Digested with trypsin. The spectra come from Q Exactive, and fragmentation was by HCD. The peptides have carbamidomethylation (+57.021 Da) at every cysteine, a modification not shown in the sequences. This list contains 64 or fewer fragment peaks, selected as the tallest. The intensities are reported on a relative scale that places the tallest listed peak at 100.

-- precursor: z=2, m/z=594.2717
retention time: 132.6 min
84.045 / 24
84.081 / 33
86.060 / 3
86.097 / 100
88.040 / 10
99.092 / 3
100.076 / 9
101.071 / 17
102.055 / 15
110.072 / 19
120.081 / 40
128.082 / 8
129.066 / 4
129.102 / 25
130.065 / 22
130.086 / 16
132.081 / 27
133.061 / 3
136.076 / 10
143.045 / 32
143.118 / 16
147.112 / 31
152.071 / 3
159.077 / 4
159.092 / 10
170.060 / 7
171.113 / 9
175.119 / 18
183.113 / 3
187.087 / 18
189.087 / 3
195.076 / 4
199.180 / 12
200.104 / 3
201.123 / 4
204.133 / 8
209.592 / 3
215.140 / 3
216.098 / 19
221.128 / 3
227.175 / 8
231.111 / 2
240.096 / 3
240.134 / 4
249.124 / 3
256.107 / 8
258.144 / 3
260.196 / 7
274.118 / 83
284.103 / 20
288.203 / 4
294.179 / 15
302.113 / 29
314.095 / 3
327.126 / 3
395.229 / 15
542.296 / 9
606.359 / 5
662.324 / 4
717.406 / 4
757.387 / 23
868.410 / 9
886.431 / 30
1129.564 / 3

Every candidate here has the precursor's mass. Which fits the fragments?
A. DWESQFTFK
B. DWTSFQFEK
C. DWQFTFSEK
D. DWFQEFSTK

Candidate A. How many b and y ions match? 7 for A, 3 for B, 3 for C and 3 for D.

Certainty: 0.99
Fragment ions: a2+ 274.118; imm F 120.081; imm K-NH3 84.081; y1+ 147.112; y7+ 886.431; b2+ 302.113; y1-H2O+ 129.102; imm E-H2O 84.045; y6+ 757.387; b2-H2O+ 284.103; imm Q 101.071; y1-NH3+ 130.086; imm E 102.055; y2+ 294.179; y3+ 395.229; a1+ 88.040; imm W 159.092; y4+ 542.296